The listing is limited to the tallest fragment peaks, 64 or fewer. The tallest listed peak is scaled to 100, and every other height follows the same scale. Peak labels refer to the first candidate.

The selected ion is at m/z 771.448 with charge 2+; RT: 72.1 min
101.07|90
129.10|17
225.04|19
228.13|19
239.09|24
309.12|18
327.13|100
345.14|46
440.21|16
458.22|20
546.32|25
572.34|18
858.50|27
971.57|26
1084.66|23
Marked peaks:
- y(5), 546.32
- y(8), 858.50
- y(9), 971.57
- y(10), 1084.66
- b(3), 345.14
- b(4), 458.22
- y(1)-H2O, 129.10
- b(3)-H2O, 327.13
- b(4)-H2O, 440.21
- internal LN, 228.13
- imm(Q), 101.07
Candidate peptides:
1. ESQLLLNVVSQLAK: high, 90%
Modifications: none
Chemical formula: C68H120N18O22
Theoretical neutral mass: 1540.8825 Da
Explained intensity: 84%
Backbone bonds with an ion: 5 of 13
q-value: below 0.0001
Species: Homo sapiens
Measured neutral mass: 1540.881 Da
Order not shown by the fragments: E1-Q3, N7-V9, S10-K14

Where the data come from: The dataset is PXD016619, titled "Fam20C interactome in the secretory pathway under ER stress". The sample originates from Homo sapiens. Enzyme used for proteolysis: trypsin. Acquisition: HCD on Q Exactive.